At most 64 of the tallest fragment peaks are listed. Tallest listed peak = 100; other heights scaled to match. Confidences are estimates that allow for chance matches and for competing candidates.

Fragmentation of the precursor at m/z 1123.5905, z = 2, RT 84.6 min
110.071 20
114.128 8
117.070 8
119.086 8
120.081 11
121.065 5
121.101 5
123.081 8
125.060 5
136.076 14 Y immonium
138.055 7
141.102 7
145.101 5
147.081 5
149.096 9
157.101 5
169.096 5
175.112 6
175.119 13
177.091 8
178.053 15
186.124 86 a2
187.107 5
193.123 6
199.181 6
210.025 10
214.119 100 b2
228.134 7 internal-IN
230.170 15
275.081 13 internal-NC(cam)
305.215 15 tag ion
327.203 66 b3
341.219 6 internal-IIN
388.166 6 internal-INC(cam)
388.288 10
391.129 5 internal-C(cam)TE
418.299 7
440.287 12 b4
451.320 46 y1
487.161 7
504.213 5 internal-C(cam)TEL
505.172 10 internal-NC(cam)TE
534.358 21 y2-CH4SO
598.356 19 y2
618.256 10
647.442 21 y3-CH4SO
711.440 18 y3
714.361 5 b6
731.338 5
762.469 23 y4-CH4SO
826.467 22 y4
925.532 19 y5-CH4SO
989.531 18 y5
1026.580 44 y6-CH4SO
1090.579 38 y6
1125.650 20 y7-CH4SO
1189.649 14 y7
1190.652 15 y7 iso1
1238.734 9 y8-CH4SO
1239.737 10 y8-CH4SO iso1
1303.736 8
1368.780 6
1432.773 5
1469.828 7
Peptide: NVIINC(cam)TELVTYDLM(ox)K(tmtpro)
Assignment confidence: 0.99
Mods: carbamidomethylation on C6, oxidation on M15 and a TMTpro tag on K16; Chemical formula: C92[13C]7H165N21[15N]2O31S2; Monoisotopic mass: 2245.1659 Da; Precursor error: +0.3 ppm; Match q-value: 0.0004; Source protein: Mitochondrial brown fat uncoupling protein 1 (Ucp1, P12242); Location: 184-199; Residues the ladder does not order: N1-V2, N5-C6, T7-L9

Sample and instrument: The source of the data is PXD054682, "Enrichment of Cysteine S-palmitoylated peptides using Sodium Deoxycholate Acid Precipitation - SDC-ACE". Species in the dataset: Acyrthosiphon pisum and Mus musculus. Experimental condition: material: tissue membrane protein fraction (pooled TMT mix of six tissues); tmt channels: kidney, heart, brain, liver, brown adipose tissue, white adipose tissue (2 replicates each), tissue mixture; extract: SDC-ACE enriched de-palmitoylated peptides; method: TMTpro labelling, high pH RP fractionation, Orbitrap Exploris 480, HCD; fraction: high pH fraction 05. The protein sample was treated with trypsin for digestion. Spectra were acquired by HCD fragmentation.